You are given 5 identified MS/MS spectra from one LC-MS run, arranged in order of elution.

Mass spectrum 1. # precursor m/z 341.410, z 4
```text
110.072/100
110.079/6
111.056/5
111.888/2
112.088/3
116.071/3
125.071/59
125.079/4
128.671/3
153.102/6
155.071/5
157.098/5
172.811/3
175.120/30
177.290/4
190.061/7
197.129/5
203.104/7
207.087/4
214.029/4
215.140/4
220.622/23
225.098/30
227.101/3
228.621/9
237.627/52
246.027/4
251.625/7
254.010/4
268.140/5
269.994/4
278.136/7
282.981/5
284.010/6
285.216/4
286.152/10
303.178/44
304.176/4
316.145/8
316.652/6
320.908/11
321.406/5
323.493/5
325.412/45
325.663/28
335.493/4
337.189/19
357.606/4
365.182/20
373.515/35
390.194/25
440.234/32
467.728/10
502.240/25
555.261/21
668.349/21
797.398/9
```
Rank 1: M(ox)PPSHELDHQR
Probability: 0.99
Modifications: oxidation on M1 | Calculated monoisotopic mass: 1361.6146 Da | Matched intensity: 63% | Bond coverage: 8 of 10 | Protein match: Rho GTPase-activating protein 8 (ARHGAP8, P85298) | Taxon: Homo sapiens | Precursor neutral mass: 1361.611 Da
Identified fragments: immonium H at 110.072, immonium R-NH3 at 112.088, y1 at 175.120, internal SH-H2O at 207.087, y3^2 at 220.622, internal SH at 225.098, y4^2 at 278.136, y2-NH3 at 286.152, y2 at 303.178, parent-CH4SO^4 at 325.412, parent-CH4SO^4 13C at 325.663, b4-CH4SO at 365.182, y9^3 at 373.515, y6-H2O^2 at 390.194, y3 at 440.234, y7^2 at 467.728, y8-H2O^2 at 502.240, y4 at 555.261, y5 at 668.349, y6 at 797.398

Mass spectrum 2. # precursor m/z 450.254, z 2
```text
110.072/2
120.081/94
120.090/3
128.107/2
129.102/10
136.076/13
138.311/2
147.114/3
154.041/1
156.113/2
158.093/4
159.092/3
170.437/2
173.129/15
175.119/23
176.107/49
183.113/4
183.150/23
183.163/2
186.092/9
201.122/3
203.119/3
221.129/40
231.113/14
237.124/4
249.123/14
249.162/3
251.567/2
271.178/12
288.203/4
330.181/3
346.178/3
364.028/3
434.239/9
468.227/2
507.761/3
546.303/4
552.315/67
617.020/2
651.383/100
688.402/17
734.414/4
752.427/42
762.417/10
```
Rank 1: FTVTYLR
Probability: 0.99
Modifications: none | Calculated monoisotopic mass: 898.4913 Da | Matched intensity: 73% | Bond coverage: 5 of 6 | Protein match: Rho GTPase-activating protein 8 (ARHGAP8, P85298) | Taxon: Homo sapiens | Precursor neutral mass: 898.493 Da
Identified fragments: immonium F at 120.081, immonium Y at 136.076, y1-NH3 at 158.093, internal TV-CO at 173.129, y1 at 175.119, internal TV-H2O at 183.113, internal TV at 201.122, a2 at 221.129, b2-H2O at 231.113, b2 at 249.123, y2-NH3 at 271.178, y2 at 288.203, b3-H2O at 330.181, y3-NH3 at 434.239, y4 at 552.315, y5 at 651.383, y6-H2O at 734.414, y6 at 752.427

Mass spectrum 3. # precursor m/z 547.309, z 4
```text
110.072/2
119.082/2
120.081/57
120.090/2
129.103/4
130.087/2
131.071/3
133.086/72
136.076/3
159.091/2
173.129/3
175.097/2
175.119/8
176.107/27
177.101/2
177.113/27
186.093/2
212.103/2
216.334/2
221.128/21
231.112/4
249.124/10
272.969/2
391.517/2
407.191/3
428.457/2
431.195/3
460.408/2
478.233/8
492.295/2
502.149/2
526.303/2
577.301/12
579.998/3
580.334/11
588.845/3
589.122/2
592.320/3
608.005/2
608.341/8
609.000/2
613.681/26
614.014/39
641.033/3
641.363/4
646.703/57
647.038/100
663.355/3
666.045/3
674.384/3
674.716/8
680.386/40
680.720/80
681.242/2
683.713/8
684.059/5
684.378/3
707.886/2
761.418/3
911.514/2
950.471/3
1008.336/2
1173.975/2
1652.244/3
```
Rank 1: FTVTYLREKGLRTEGLFR
Probability: 0.90
Modifications: none | Calculated monoisotopic mass: 2185.2008 Da | Matched intensity: 63% | Bond coverage: 7 of 17 | Protein match: Rho GTPase-activating protein 8 (ARHGAP8, P85298) | Taxon: Homo sapiens | Precursor neutral mass: 2185.207 Da
Identified fragments: immonium F at 120.081, immonium Y at 136.076, y1 at 175.119, a2 at 221.128, b2-H2O at 231.112, b2 at 249.124, y4 at 492.295, y14^3 at 579.998, y10-NH3^2 at 580.334, y10^2 at 588.845, y15^3 at 613.681, y15^3 13C at 614.014, y16^3 at 646.703, y16^3 13C at 647.038, y17^3 at 680.386, y17^3 13C at 680.720

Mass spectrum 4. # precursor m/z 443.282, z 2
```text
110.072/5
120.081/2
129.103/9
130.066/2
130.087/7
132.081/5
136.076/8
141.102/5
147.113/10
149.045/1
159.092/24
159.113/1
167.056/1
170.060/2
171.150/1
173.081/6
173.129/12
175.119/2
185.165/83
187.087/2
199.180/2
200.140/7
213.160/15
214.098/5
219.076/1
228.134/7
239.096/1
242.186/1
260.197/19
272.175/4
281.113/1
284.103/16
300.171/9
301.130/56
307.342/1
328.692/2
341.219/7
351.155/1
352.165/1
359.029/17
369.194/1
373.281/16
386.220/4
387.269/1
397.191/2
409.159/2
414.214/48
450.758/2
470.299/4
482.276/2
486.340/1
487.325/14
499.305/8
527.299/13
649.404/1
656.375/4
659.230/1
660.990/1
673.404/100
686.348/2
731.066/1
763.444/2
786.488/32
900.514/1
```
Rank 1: VLWNILK
Probability: 0.99
Modifications: none | Calculated monoisotopic mass: 884.5484 Da | Matched intensity: 78% | Bond coverage: 6 of 6 | Protein match: Rho GTPase-activating protein 8 (ARHGAP8, P85298) | Taxon: Homo sapiens | Precursor neutral mass: 884.549 Da
Identified fragments: y1-H2O at 129.103, y1-NH3 at 130.087, y1 at 147.113, immonium W at 159.092, a2 at 185.165, internal NI-CO at 200.140, b2 at 213.160, internal NI at 228.134, y2-H2O at 242.186, y2 at 260.197, internal LW-CO at 272.175, internal LW at 300.171, internal WN at 301.130, y5-NH3^2 at 328.692, internal NIL at 341.219, y3 at 373.281, internal LWN at 414.214, y4-NH3 at 470.299, y4 at 487.325, internal LWNI at 527.299, y5-NH3 at 656.375, y5 at 673.404, y6 at 786.488
Further peaks fit a co-eluting peptide: SLPEHNYVVLR, charge 3, m/z 442.91; its peaks: y1 at 175.119, y3 at 387.269, y4 at 486.340, y5 at 649.404, y6 at 763.444

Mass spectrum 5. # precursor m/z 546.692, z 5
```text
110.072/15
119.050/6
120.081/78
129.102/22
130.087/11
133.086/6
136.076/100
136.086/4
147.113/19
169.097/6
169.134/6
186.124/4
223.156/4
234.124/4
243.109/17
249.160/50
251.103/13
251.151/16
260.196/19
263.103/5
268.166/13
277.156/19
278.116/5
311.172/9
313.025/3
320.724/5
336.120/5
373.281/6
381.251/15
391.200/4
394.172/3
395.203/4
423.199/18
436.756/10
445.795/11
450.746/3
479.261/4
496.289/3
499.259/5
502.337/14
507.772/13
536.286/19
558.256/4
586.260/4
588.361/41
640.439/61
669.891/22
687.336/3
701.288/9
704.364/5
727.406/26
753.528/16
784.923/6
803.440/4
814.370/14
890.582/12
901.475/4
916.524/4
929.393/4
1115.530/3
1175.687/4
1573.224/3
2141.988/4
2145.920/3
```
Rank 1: LYNQGKPVNFDDYGDIHIPAVILK
Probability: 0.99
Modifications: none | Calculated monoisotopic mass: 2728.4225 Da | Matched intensity: 82% | Bond coverage: 15 of 23 | Protein match: Rho GTPase-activating protein 8 (ARHGAP8, P85298) | Taxon: Homo sapiens | Precursor neutral mass: 2728.424 Da
Identified fragments: immonium H at 110.072, immonium F at 120.081, y1-H2O at 129.102, y1-NH3 at 130.087, immonium Y at 136.076, y1 at 147.113, internal PA at 169.097, internal GK at 186.124, internal IH-CO at 223.156, internal NQ at 243.109, a2 at 249.160, internal IH at 251.151, y2 at 260.196, internal FD at 263.103, internal PAV at 268.166, b2 at 277.156, internal YN at 278.116, internal PVN at 311.172, y6^2 at 320.724, internal DYG at 336.120, y3 at 373.281, internal IPAV at 381.251, b3 at 391.200, internal GDIH at 423.199, y8^2 at 445.795, b8^2 at 450.746, internal DIHI at 479.261, b9-NH3^2 at 499.259, y9^2 at 502.337, b9^2 at 507.772, y11^2 at 588.361, y6 at 640.439, y12^2 at 669.891, y13^2 at 727.406, y7 at 753.528, y14^2 at 784.923, y8 at 890.582

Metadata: Sample origin: Homo sapiens. For digestion, trypsin was used. Fragmentation method: HCD.